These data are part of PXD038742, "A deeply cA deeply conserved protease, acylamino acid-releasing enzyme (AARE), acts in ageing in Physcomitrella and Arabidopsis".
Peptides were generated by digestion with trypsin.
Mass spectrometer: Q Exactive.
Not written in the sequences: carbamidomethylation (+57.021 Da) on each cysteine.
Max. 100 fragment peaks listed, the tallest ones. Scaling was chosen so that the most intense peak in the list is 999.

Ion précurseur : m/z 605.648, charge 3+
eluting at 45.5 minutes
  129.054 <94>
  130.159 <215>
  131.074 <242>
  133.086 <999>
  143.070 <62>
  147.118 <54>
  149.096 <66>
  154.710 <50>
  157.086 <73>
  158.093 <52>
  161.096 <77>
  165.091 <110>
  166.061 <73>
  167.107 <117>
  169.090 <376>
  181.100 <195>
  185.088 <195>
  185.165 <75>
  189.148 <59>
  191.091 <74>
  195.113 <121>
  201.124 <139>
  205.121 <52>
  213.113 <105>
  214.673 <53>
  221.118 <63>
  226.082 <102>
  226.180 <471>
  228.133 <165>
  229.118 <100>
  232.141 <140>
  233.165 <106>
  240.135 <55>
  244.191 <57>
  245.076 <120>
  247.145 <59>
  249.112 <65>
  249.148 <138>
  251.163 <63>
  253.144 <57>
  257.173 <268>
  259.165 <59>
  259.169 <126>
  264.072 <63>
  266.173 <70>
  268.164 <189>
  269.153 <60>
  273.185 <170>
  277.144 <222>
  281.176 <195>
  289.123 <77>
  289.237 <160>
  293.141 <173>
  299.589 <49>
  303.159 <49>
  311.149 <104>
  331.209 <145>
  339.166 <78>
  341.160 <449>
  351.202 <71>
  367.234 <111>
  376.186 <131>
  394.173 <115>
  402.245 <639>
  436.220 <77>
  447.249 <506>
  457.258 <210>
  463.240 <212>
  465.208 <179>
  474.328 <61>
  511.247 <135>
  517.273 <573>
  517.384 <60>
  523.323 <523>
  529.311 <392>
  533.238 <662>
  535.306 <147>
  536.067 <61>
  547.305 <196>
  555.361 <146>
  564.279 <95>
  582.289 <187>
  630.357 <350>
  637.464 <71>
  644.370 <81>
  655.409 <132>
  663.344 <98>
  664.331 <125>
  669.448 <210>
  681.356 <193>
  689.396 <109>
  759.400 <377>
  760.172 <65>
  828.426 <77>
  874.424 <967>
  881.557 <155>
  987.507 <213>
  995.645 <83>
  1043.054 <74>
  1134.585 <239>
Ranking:
1) ENAPAVVFIDELDAVGR, almost certain
Modifications: none | Chemical formula: C80H127N21O27 | Monoisotopic mass: 1813.9210 Da | Explained intensity: 32% | Backbone bonds with an ion: 10 of 16 | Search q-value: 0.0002
Fragment matches: 158.093 [y1-NH3], 226.082 [b2-H2O], 228.133 [int(AVG)], 232.141 [y2], 240.135 [int(APA)], 268.164 [int(PAV)], 331.209 [y3], 367.234 [int(PAVV)], 376.186 [int(FID)], 394.173 [b4-H2O], 402.245 [y4], 465.208 [b5-H2O], 517.273 [y5], 564.279 [b6-H2O], 582.289 [b6], 630.357 [y6], 663.344 [b7-H2O], 664.331 [b7-NH3], 681.356 [b7], 759.400 [y7], 828.426 [b8], 874.424 [y8], 987.507 [y9], 1134.585 [y10]